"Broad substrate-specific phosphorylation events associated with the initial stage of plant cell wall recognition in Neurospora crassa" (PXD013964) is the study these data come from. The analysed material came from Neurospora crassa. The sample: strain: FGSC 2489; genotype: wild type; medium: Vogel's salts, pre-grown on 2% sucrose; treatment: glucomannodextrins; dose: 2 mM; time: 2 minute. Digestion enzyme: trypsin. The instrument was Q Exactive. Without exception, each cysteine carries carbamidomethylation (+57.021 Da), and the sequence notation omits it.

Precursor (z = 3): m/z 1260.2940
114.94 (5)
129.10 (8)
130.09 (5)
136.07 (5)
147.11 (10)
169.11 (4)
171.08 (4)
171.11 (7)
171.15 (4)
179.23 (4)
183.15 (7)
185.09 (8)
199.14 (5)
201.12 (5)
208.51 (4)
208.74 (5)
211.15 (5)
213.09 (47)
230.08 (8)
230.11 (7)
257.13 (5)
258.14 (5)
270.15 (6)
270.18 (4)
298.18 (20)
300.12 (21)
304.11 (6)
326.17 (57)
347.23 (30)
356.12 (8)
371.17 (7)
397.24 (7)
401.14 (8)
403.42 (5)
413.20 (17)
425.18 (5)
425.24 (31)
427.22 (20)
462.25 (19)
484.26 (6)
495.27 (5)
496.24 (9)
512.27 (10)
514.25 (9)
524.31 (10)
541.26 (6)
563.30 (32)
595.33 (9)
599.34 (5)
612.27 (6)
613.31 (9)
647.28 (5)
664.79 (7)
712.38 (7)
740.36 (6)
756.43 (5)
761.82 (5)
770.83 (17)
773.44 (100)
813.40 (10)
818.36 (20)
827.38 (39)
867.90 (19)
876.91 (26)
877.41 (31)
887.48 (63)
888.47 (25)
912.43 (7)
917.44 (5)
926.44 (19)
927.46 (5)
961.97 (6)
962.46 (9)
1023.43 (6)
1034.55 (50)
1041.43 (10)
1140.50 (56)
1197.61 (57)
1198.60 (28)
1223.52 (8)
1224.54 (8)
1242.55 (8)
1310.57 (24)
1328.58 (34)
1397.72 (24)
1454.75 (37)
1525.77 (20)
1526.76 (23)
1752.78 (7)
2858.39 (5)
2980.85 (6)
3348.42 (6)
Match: NDGNPATHSFVTSPDLVVAMSIAGSLYFNPLTDSLK (confidence 99%)
Formula: C168H260N42O55S | Intensity explained: 80% | Backbone bonds with an ion: 21 of 35 | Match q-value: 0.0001 | From protein: Aconitate hydratase, mitochondrial (tca-3, Q7S4W0) | Position in protein: 484-519 | Organism: Neurospora crassa | Precursor neutral mass: 3777.860 Da
Peak identities: y1-H2O = 129.10, y1-NH3 = 130.09, imm Y = 136.07, y1 = 147.11, int VA = 171.11, int VV-CO = 171.15, int PL-CO = 183.15, int SP = 185.09, int VV = 199.14, int PL = 211.15, int PD = 213.09, b2 = 230.08, int GSL = 258.14, int PAT = 270.15, int VVA = 270.18, int SPD = 300.12, int TDS = 304.11, int PDL = 326.17, y3 = 347.23, b4 = 401.14, int SPDL = 413.20, int PDLV = 425.24, int PLTD = 427.22, y4 = 462.25, int PLTDS = 514.25, int PDLVV = 524.31, y5 = 563.30, b12-H2O^2+ = 612.27, b13^2+ = 664.79, b15-H2O^2+ = 761.82, b15^2+ = 770.83, y7 = 773.44, b16-H2O^2+ = 818.36, b16^2+ = 827.38, b17-H2O^2+ = 867.90, b17^2+ = 876.91, b17^2+ isotope = 877.41, y8 = 887.48, b18-H2O^2+ = 917.44, b18^2+ = 926.44, b19^2+ = 961.97, b19^2+ isotope = 962.46, b10-H2O = 1023.43, y9 = 1034.55, b10 = 1041.43, b11 = 1140.50, y10 = 1197.61, b12-H2O = 1223.52, b12-NH3 = 1224.54, b13-H2O = 1310.57, b13 = 1328.58, y12 = 1397.72, y13 = 1454.75, y14 = 1525.77, y14 isotope = 1526.76